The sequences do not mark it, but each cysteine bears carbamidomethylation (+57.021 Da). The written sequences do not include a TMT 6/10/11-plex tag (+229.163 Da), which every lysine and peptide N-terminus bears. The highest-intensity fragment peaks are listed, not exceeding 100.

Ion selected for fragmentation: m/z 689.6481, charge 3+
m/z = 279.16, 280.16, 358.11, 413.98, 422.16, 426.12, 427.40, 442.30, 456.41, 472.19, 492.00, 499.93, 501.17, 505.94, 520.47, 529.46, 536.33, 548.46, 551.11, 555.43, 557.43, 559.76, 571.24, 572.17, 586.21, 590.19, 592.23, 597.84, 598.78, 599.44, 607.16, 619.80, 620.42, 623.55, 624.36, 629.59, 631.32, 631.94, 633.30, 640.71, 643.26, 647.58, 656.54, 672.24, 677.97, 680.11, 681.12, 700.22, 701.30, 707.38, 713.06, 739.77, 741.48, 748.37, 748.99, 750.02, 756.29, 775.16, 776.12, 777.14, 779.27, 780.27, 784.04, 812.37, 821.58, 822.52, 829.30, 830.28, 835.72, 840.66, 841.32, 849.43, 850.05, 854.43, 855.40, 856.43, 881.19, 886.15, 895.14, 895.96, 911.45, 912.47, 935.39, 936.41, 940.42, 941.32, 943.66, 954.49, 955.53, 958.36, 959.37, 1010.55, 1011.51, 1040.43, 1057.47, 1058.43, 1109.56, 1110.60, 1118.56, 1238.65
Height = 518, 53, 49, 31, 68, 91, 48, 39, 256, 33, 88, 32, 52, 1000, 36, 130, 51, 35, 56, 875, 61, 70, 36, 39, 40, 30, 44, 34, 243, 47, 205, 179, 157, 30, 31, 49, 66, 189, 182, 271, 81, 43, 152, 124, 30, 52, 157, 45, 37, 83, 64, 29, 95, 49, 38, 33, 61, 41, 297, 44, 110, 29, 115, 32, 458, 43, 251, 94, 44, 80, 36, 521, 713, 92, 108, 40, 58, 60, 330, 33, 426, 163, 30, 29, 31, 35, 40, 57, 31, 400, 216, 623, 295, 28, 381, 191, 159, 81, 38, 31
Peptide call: YAQDFGVVEENCFPY
ID confidence: 0.99
Close rivals: none in contention
PTMs: only the fixed ones
Matched intensity: 54%
Cleavages seen: 10 of 14
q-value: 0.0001
Precursor neutral mass: 2065.922 Da
Assigned peaks: 279.16 is y2; 426.12 is y3; 586.21 is y4; 700.22 is y5; 829.30 is y6; 958.36 is y7; 1057.47 is y8; 707.38 is b4; 854.43 is b5; 911.45 is b6; 456.41 is b6^2; 1010.55 is b7; 505.94 is b7^2; 1109.56 is b8; 555.43 is b8^2; 1238.65 is b9; 619.80 is b9^2; 741.48 is b11^2; 821.58 is b12^2; 895.14 is b13^2; 830.28 is y6 iso1; 912.47 is b6 iso1; 959.37 is y7 iso1; 1011.51 is b7 iso1; 1058.43 is y8 iso1; 1110.60 is b8 iso1

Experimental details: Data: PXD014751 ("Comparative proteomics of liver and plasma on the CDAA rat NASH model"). The sample is from Rattus norvegicus. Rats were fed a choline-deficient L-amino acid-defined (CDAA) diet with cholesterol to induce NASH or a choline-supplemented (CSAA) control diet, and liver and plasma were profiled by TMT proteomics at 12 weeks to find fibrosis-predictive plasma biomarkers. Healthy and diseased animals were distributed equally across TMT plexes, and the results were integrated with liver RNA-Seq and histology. Recorded for this sample: strain: Han Wistar (RjHan:WI); time: 12 weeks on diet; diet: CDAA and CSAA animals mixed in one TMT plex. Digested with trypsin. Acquisition: CID on Orbitrap Fusion Lumos. Fragments were measured at unit resolution, so match them within 0.5 m/z.